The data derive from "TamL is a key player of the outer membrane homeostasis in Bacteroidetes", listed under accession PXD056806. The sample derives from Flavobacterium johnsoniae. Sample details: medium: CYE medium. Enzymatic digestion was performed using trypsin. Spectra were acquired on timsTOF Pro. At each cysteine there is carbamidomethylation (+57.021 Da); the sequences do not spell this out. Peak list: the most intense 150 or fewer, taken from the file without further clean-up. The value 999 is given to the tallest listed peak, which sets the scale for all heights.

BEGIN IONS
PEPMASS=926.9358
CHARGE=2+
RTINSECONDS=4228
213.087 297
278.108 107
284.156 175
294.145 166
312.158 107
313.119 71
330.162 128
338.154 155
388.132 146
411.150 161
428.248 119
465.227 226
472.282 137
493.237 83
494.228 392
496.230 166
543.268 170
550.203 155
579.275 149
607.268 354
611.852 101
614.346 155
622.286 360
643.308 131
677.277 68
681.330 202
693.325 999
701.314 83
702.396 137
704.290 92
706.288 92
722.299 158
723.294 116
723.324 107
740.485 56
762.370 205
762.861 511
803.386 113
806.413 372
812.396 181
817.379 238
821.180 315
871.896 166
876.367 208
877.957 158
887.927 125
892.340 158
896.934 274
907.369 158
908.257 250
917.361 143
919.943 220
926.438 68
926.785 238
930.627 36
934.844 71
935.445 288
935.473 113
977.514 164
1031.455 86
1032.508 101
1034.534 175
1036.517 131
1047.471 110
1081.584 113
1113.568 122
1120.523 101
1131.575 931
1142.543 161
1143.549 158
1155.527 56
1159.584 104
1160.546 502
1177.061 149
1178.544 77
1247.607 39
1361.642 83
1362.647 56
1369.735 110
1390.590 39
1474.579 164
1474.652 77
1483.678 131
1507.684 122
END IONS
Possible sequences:
#1 ETVYNDPVEIAQDMTK	almost certain, 99%
Modified residues: none; Mass error: +0.5 ppm; Share of listed intensity explained: 42%; Bonds covered: 11 of 15; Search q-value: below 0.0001; Protein's organism: Flavobacterium johnsoniae; Precursor neutral mass: 1851.857 Da; Order not shown by the fragments: E1-V3, M14-K16
Fragment ions:
m/z 693.325: y6+
m/z 1131.575: y10+
m/z 1160.546: b10+
m/z 494.228: y4+
m/z 806.413: y7+
m/z 622.286: y5+
m/z 607.268: b5+
m/z 213.087: b2-H2O+
m/z 935.445: y8+
m/z 762.370: y13++
m/z 1034.534: y9+
m/z 1142.543: b10-H2O+
m/z 722.299: b6+
m/z 1143.549: b10-H2O+ isotope
m/z 579.275: a5+
m/z 330.162: b3+
m/z 1113.568: y10-H2O+
m/z 803.386: y14-NH3++
m/z 1047.471: b9+
m/z 312.158: b3-H2O+
m/z 704.290: b6-H2O+
m/z 493.237: b4+
m/z 1474.652: b13+